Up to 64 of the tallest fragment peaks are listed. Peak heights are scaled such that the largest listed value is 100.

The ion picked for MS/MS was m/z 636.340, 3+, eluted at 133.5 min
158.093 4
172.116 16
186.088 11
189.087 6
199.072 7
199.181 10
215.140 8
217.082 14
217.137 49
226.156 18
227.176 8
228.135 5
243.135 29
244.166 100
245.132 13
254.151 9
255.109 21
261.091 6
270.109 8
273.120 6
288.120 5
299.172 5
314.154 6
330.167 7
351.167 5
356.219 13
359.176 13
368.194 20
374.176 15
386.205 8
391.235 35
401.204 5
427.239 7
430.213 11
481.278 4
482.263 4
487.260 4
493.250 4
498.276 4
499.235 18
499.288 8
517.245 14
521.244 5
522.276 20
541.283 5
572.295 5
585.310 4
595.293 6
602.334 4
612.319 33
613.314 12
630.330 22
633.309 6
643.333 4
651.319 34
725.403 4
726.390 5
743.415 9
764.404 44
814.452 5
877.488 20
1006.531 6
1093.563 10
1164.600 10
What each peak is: y2 +PK (244.166); y3 +F (391.235); y4 +M (522.276); y5 +E (651.319); y6 +I (764.404); y7 +I (877.488); y8 +E (1006.531); y9 +S (1093.563); y10 +A (1164.600); b2 +MI (245.132); b3 +N (359.176); b4 +A (430.213); b5 +S (517.245); b6 +L (630.330); b7 +I (743.415); b8 +A (814.452); y2-H2O (226.156); y5-H2O (633.309); b5-H2O (499.235); b6-H2O (612.319); b7-H2O (725.403); b7-NH3 (726.390); a2 (217.137); a6 (602.334); int NA-CO (158.093); int NA (186.088); int SE-CO (189.087); int SE-H2O (199.072); int LI-CO (199.181); int EI-CO (215.140); int SE (217.082); int LI (227.176); int IN (228.135); int EI (243.135); int NAS-H2O (255.109); int EM (261.091); int ASE-H2O (270.109); int NAS (273.120); int ASE (288.120); int INA (299.172); int SEI (330.167); int EII (356.219); int IEM (374.176); int INAS (386.205); int IASE (401.204); int IIEM (487.260); int IEMF (521.244)
Candidate: MINASLIASEIIEMFPK
Probability: 0.99
Calculated monoisotopic mass: 1905.9944 Da; Cleavages seen: 14 of 16; From protein: Peptidase T (pepT, P58794); Location: 237-253; Taxon: Fusobacterium nucleatum

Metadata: Sample species: Fusobacterium nucleatum subsp. nucleatum ATCC 23726. Proteolytic enzyme: trypsin. Measured on Orbitrap Fusion (HCD).